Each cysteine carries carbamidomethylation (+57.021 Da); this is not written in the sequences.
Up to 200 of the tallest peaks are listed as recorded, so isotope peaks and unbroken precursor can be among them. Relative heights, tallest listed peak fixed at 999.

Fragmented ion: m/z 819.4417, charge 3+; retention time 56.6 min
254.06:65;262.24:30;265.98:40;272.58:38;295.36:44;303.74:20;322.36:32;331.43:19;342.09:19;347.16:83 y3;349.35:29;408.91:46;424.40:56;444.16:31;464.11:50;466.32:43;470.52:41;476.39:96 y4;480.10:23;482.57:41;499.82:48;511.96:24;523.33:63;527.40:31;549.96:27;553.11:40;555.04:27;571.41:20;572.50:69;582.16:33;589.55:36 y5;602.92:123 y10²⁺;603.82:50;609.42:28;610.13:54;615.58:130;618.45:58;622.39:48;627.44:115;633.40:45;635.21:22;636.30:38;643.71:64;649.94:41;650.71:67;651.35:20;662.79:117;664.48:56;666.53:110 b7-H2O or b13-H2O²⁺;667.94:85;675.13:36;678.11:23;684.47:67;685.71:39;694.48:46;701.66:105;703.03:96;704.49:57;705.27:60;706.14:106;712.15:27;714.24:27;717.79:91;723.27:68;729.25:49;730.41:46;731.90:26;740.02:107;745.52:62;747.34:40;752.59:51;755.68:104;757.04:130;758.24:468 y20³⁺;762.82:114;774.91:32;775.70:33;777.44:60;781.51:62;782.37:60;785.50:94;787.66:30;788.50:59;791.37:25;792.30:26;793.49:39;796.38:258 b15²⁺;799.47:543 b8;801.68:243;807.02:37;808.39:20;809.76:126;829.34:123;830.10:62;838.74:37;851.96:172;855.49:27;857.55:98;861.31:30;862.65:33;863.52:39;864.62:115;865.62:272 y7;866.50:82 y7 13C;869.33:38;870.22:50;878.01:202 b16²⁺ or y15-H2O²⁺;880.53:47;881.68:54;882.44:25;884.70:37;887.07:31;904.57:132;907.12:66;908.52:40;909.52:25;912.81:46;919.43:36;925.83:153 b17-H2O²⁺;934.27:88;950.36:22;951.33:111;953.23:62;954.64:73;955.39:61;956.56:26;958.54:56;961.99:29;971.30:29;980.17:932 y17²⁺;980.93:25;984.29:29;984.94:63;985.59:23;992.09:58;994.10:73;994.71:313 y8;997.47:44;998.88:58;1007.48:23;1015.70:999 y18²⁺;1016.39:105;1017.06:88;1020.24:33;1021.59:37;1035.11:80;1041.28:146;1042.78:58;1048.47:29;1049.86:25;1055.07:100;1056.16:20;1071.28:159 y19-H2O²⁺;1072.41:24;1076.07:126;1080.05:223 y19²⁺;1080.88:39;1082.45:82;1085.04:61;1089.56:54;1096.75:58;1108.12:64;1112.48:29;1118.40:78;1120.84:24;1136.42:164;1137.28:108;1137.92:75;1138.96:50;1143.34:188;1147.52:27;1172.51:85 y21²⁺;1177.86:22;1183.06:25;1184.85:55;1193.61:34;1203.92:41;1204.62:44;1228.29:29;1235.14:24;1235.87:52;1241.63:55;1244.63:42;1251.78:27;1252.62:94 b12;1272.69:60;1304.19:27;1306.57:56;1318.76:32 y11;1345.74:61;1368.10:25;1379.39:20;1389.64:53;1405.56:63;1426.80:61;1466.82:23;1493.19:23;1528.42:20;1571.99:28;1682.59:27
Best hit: LALEAGEDPKNNPLEYILESIK (prob. 99%)
PTMs: none | Formula: C110H178N26O37 | Monoisotopic mass: 2455.2846 Da | Precursor mass error: +7.6 ppm | Cleavages seen: 13 of 21 | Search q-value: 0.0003 | Residues whose order the peaks leave open: G6-D8, P9-N11, P13-L14, Y16-I17, S20-K22

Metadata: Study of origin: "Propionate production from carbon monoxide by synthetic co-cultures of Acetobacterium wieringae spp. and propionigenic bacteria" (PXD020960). Species listed for the study: Acetobacterium wieringae and Anaerotignum neopropionicum DSM 3847. The sample: strain: Acetobacterium wieringae strain JM + Anaerotignum neopropionicum DSM 3847; material: cell pellet; treatment: carbon monoxide with 20 mM acetate; medium: basal medium with 1 mM formate, 0.1 g/L yeast extract, 20 mM acetate, CO/N2/CO2 (50:30:20) headspace; time: day 4; extract: SDS lysate, in-gel trypsin digest; fraction: gel slice 1. The proteins were cleaved with trypsin. Mass spectrometer: LTQ Orbitrap. Fragmentation method: CID. MS2 resolution: low (0.5 m/z tolerance).